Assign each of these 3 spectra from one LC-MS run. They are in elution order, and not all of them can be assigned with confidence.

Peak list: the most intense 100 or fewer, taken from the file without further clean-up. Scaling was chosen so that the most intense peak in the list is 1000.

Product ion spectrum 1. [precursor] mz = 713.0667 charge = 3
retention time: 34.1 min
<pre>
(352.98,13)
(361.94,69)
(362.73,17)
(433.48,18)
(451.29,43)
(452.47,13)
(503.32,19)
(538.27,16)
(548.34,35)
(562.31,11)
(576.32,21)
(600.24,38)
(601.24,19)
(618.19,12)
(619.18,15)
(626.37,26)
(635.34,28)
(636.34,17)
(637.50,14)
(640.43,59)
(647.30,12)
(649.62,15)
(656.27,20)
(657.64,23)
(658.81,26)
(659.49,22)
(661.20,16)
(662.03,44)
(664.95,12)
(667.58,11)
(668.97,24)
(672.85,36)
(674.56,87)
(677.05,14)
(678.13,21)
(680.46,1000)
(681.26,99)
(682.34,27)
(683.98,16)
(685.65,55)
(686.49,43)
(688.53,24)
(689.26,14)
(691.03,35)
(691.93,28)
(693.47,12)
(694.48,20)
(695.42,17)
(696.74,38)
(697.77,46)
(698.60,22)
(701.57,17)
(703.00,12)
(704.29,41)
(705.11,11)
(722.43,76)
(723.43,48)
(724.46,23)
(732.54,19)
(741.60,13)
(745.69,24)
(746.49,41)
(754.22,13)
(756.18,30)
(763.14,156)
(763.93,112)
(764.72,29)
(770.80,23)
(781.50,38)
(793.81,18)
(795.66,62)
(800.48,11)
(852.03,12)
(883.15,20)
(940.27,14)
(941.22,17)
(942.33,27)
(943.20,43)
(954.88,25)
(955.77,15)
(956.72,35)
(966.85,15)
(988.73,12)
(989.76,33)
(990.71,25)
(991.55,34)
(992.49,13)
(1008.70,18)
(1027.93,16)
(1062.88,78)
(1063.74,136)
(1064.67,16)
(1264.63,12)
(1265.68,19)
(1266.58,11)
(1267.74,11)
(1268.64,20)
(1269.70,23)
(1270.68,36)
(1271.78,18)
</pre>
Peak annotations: no assignments
Leading candidate: no peptide assigned

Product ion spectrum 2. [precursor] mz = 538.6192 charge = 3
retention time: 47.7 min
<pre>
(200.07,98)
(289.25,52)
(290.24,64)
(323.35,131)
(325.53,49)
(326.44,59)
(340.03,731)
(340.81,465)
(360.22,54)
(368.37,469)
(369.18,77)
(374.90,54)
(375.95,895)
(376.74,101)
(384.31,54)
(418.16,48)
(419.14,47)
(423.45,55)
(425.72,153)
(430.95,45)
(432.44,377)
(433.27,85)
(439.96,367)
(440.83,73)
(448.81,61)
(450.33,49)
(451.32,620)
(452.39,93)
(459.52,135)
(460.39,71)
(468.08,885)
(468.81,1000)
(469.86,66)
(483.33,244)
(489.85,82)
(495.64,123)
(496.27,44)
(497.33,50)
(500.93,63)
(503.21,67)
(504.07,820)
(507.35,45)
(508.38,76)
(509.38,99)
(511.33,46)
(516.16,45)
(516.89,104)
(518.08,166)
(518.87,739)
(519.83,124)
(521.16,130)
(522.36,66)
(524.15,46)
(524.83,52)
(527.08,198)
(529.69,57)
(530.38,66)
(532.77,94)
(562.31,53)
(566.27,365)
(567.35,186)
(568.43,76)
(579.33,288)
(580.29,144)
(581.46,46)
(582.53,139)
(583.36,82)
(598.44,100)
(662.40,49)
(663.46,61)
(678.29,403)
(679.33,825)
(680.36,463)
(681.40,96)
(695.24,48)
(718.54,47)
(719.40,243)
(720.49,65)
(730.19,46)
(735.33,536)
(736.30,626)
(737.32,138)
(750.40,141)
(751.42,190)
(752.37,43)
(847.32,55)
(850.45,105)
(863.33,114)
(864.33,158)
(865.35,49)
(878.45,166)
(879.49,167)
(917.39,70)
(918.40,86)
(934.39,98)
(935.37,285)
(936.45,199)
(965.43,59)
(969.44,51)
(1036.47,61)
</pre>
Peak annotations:
289.25 → y2 +NR
418.16 → y3 +E
678.29 → y5 +PY
340.03 → y5^2
735.33 → y6 +G
368.37 → y6^2
863.33 → y7 +Q
432.44 → y7^2
934.39 → y8 +A
566.27 → b2 +[TMTpro]-NF
679.33 → b3 +I
750.40 → b4 +A
878.45 → b5 +Q
439.96 → b5^2
935.37 → b6 +G
516.89 → b7^2 +P
598.44 → b8^2 +Y
468.08 → b6^2 or y8^2
680.36 → b3 13C
936.45 → b6 13C
Leading candidate: [TMTpro]-NFIAQGPYENR via the M+1 peak (90%)
Monoisotopic mass: 1611.8330 Da

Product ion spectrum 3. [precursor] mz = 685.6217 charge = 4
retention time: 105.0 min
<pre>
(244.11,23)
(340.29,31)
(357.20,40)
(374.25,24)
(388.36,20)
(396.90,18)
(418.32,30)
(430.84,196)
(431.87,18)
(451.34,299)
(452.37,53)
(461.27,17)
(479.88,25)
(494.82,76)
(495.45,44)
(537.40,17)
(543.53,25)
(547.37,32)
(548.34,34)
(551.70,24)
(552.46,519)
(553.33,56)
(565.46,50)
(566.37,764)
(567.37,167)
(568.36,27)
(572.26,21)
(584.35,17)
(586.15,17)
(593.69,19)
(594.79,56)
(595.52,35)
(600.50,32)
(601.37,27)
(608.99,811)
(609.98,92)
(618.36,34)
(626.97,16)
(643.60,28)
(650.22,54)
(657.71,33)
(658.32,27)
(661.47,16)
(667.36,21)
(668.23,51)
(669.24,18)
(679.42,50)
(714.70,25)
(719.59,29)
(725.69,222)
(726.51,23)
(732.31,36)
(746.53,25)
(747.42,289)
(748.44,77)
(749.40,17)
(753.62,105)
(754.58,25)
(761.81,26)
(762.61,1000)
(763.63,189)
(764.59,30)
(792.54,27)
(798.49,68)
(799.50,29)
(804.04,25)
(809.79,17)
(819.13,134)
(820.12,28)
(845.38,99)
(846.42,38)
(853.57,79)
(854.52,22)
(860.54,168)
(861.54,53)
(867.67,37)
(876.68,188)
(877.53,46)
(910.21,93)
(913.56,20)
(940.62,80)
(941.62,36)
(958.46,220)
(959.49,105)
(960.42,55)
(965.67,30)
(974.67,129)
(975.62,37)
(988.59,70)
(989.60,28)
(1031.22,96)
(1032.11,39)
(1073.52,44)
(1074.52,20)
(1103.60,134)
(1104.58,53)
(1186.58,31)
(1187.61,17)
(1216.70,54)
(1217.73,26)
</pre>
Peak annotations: no assignments
Leading candidate: unassigned

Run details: organism=Homo sapiens. The sample: material: retina (macular punch inferior to fovea); mixed in multiplex: post-mortem interval 12 h and 18 h, 7 donors; fraction: high pH fraction 22% acetonitrile. The digest was prepared with trypsin. Spectra were acquired by CID fragmentation; the instrument was Orbitrap Eclipse. Fragments were measured at unit resolution, so match them within 0.5 m/z.